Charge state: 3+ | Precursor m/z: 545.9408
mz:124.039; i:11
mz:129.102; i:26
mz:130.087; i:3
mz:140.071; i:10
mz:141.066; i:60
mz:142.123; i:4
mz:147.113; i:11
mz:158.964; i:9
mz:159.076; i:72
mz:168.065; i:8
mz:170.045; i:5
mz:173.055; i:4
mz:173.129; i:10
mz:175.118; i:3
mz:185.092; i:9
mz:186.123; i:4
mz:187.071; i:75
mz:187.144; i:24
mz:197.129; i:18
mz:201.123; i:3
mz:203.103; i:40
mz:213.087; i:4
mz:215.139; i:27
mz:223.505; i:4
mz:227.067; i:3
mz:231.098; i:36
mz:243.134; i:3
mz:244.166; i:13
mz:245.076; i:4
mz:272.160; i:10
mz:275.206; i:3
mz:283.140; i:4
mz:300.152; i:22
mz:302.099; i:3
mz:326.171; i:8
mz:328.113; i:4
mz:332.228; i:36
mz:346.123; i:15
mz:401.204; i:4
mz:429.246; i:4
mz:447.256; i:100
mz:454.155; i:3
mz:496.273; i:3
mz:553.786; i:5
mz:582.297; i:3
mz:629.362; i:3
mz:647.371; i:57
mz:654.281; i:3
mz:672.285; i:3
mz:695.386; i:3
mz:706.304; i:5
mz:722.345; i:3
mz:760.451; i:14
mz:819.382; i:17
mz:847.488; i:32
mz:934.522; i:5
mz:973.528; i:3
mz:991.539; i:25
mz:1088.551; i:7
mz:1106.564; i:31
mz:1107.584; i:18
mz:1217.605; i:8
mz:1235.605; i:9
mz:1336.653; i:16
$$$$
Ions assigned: y(1) +K = 147.113, y(2) +K = 275.206, y(3) +G = 332.228, y(4) +N[+0.9840] = 447.256, y(6) +TV = 647.371, y(7) +L = 760.451, y(8) +S = 847.488, y(9) +S = 934.522, y(10) +G = 991.539, y(10)++ = 496.273, y(11) +D = 1106.564, y(11)++ = 553.786, y(12) +E = 1235.605, y(13) +T = 1336.653, b(2) +GE = 187.071, b(3) +I = 300.152, b(4) +T = 401.204, y(1)-H2O = 129.102, y(1)-NH3 = 130.087, y(4)-H2O = 429.246, y(6)-H2O = 629.362, y(10)-H2O = 973.528, y(11)-H2O = 1088.551, y(12)-H2O = 1217.605, a(2) = 159.076, a(3) = 272.160, int. DG = 173.055, int. SL-CO = 173.129, int. GK = 186.123, int. IT-CO = 187.144, int. IT-H2O = 197.129, int. SL = 201.123, int. TE-CO = 203.103, int. TE-H2O = 213.087, int. IT = 215.139, int. ED-H2O = 227.067, int. TE = 231.098, int. EI = 243.134, int. ED = 245.076, int. EDG = 302.099, int. TED-H2O = 328.113, int. TED = 346.123
Call: GEITEDGSSLTVN[+0.9840]GKK (confidence 99%)
Formula: C67H114N18O29
Monoisotopic mass: 1634.7999 Da
Explained intensity: 79%
Cleavages seen: 13 of 15
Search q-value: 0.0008
Order not fixed by the main ion series: G1-E2, T11-V12

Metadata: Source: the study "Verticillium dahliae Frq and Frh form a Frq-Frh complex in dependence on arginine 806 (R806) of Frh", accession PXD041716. In terms of species, the sample is from Verticillium dahliae JR2. Sample details: strain: JR2; material: mycelium; medium: simulated xylem medium; time: 2 days; extract: GFP pull-down eluate. Proteolysis: trypsin. MS used: Q Exactive HF. Fragments with a clear isotope pattern were recalculated as singly charged ions.